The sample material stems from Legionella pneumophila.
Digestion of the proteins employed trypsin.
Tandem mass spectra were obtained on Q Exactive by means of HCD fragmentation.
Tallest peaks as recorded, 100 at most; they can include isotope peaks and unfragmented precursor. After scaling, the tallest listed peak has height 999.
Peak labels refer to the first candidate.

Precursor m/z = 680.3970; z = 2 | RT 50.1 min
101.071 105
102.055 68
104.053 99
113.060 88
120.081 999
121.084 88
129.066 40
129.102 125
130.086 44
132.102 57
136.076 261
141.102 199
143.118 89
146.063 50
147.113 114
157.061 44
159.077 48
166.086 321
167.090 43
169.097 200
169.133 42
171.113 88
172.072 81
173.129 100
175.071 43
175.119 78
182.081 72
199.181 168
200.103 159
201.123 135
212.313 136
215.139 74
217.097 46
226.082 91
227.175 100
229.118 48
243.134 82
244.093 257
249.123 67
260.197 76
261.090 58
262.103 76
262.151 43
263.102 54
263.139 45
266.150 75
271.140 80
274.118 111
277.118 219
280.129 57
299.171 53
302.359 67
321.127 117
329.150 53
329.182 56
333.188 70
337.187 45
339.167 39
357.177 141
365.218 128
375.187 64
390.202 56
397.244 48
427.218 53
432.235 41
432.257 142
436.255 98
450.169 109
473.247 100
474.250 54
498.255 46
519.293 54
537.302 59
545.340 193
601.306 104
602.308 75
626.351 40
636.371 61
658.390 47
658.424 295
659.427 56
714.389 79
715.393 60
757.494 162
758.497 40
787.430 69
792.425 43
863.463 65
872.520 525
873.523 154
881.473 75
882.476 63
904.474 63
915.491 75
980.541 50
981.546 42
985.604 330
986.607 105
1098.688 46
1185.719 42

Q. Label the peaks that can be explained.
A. 175.119 is y1, 262.151 is y2, 333.188 is y3, 432.257 is y4, 545.340 is y5, 658.424 is y6, 757.494 is y7, 872.520 is y8, 985.604 is y9, 1098.688 is y10, 1185.719 is y11, 175.071 is b2, 262.103 is b3, 375.187 is b4, 157.061 is b2-H2O, 244.093 is b3-H2O, 357.177 is b4-H2O, 659.427 is y6 isotope, 758.497 is y7 isotope, 873.523 is y8 isotope, 986.607 is y9 isotope

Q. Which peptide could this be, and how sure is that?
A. SSSLLDVLIVASR
Posterior probability: 99%

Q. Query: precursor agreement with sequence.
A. Since the calculated m/z is 680.3957, the error works out to +1.8 ppm.

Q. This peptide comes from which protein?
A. Type IV pilus assembly protein PilM (pilM, A0A4T1VG56), residues 135 to 147 (not unique: other genes encoding it, 2).

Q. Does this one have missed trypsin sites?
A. There are none.